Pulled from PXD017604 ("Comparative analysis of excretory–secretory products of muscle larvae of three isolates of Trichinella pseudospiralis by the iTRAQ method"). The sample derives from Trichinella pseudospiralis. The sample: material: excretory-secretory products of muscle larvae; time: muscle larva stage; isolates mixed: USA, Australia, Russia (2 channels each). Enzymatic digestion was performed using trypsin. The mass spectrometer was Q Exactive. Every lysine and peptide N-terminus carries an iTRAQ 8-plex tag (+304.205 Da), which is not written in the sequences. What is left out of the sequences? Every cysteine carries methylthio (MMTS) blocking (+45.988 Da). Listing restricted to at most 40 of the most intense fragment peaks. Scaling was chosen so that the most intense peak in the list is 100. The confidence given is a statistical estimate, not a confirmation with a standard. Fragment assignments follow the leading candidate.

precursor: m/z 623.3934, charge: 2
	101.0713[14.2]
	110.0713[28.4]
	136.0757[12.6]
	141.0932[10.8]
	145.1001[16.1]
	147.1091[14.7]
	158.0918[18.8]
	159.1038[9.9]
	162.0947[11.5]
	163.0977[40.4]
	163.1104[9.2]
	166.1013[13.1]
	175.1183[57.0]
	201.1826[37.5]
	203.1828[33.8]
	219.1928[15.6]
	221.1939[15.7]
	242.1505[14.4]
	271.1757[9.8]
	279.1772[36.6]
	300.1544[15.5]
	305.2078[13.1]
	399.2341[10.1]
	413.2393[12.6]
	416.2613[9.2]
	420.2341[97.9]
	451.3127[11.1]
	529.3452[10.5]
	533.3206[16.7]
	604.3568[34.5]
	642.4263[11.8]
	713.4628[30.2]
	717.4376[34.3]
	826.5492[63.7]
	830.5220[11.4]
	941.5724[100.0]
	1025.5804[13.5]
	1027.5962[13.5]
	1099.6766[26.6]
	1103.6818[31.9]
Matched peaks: imm. Q 101.0713, y1-NH3 158.0918, y1 175.1183, int LQ 242.1505, y2-NH3 271.1757, y3-NH3 399.2341, y3 416.2613, b1 420.2341, y4 529.3452, b2 533.3206, b3 604.3568, y5 642.4263, y6 713.4628, b4 717.4376, y7 826.5492, b5 830.5220
Best match: DIALLQLR
Probability correct: 0.99
Mods: only the fixed ones
Molecular formula: C49[13C]7H100N15[15N]O15
Explained intensity: 45%
Bonds covered: 6 of 7
Termini: one end was not made by the enzyme